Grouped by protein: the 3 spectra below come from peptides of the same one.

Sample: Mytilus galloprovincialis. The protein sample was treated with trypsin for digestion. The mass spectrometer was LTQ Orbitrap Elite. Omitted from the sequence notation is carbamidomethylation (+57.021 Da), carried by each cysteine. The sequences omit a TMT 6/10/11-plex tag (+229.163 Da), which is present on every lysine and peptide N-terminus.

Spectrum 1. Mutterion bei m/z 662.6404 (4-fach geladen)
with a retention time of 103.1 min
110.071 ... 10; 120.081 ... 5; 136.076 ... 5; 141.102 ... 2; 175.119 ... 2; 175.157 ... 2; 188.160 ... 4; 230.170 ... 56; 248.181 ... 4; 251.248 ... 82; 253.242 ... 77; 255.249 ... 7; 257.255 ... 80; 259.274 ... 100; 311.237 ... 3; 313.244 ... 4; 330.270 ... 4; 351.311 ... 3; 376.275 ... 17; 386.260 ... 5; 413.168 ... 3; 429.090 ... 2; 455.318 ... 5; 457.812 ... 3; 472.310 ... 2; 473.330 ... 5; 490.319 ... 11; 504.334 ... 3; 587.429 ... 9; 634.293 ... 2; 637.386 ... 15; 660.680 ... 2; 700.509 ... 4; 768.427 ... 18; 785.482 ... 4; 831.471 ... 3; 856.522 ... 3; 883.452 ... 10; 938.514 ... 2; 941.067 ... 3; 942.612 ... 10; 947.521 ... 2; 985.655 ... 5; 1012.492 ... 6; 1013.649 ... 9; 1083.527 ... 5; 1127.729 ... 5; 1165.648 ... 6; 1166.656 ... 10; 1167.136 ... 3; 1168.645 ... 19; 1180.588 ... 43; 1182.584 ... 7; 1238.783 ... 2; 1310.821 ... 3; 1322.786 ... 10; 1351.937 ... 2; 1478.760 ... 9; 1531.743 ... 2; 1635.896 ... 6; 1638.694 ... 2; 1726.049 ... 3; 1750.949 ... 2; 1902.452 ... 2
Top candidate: KIQNAPKPAEDMFNK
Match probability: 99%
Assignments:
- y1, 376.275
- y2, 490.319
- y3, 637.386
- y4, 768.427
- y5, 883.452
- y6, 1012.492
- y7, 1083.527
- y8, 1180.588
- b1, 587.429
- b2, 700.509
- b4, 942.612
- b5, 1013.649
- y2-H2O, 472.310
- a5, 985.655
- int. PAED, 413.168
- imm(F), 120.081
- tag ion, 230.170

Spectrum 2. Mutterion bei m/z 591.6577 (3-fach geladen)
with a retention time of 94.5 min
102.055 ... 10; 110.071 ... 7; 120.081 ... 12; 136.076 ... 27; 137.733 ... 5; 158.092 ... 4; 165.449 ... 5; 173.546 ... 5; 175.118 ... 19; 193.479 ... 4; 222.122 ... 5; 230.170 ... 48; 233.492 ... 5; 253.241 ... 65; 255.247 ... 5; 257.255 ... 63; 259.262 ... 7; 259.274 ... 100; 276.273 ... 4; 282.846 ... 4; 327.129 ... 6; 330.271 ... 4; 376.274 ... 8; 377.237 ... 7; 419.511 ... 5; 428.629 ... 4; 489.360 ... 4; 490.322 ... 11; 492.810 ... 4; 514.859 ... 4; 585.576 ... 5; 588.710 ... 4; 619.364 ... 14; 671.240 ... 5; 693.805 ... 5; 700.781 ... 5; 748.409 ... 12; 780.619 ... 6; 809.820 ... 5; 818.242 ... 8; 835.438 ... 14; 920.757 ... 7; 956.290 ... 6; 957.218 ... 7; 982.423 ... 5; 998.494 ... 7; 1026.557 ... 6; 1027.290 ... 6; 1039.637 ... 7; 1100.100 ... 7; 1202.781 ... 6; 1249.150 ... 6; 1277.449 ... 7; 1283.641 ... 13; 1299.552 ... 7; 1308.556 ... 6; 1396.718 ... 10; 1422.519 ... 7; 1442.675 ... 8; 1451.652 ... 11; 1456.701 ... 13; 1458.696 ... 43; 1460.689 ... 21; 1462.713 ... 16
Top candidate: FLEESYNKER
Match probability: 99%
Assignments:
- y1, 175.118
- y8, 1283.641
- y9, 1396.718
- b1, 377.237
- b2, 490.322
- b3, 619.364
- b4, 748.409
- b5, 835.438
- b6, 998.494
- y1-NH3, 158.092
- imm(E), 102.055
- imm(F), 120.081
- imm(Y), 136.076
- tag ion, 230.170

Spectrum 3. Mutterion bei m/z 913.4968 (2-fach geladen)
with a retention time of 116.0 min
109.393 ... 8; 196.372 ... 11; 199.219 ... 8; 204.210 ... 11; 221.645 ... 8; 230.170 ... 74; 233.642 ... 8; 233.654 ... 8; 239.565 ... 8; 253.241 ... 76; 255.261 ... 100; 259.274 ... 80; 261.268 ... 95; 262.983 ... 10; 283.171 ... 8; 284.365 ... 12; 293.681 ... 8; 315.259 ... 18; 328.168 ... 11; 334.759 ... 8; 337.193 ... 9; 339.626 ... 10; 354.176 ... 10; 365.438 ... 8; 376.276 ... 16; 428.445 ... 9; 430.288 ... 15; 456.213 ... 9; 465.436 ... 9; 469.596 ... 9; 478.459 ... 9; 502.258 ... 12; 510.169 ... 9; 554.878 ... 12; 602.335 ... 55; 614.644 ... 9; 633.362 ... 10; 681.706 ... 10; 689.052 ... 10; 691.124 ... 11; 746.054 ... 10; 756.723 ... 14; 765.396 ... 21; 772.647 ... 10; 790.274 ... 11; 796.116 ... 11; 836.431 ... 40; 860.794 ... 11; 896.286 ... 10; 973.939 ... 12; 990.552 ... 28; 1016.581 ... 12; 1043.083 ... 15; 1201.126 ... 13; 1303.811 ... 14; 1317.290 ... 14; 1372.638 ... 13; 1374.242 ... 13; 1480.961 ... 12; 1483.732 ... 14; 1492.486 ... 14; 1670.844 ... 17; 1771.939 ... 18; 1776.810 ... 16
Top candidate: ISGDYAPQQFNK
Match probability: 99%
Assignments:
- y1, 376.276
- y6, 990.552
- y11, 1483.732
- b2, 430.288
- b4, 602.335
- b5, 765.396
- b6, 836.431
- a1, 315.259
- tag ion, 230.170

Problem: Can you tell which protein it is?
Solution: Sperm microtubule inner protein 1 C-terminal domain-containing protein (MGAL_10B024071, A0A8B6G6D6).

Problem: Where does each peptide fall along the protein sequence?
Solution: FLEESYNKER (14-23), KIQNAPKPAEDMFNK (53-67), ISGDYAPQQFNK (68-79).

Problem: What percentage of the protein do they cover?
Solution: Of the 193 residues in the protein, the peptides cover 37, or 19%.